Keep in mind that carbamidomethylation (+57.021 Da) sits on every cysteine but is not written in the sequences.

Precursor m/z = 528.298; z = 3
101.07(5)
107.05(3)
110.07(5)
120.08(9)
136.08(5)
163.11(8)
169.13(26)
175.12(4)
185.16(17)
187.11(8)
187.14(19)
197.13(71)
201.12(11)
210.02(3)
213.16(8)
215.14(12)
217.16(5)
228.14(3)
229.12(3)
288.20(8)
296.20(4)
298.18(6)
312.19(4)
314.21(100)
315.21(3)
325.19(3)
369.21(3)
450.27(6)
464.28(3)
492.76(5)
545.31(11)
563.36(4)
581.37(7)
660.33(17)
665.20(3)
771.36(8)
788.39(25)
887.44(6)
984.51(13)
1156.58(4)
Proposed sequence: VLTITAPVQDQELR, 99%
Explained intensity: 80%
Precursor neutral mass: 1581.872 Da
Peak assignments: 101.07 immonium Q, 169.13 int PV-CO, 175.12 y1, 185.16 a2, 187.14 int LT-CO, 197.13 int PV, 213.16 b2, 215.14 int LT, 228.14 int VQ, 288.20 y2, 296.20 b3-H2O, 314.21 b3, 325.19 int PVQ, 369.21 int TAPV, 492.76 y8 2+, 545.31 y4, 581.37 b6-H2O, 660.33 y5, 771.36 y6-NH3, 788.39 y6, 984.51 y8, 1156.58 y10

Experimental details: Protease: trypsin. Spectra from Q Exactive, fragmentation method HCD.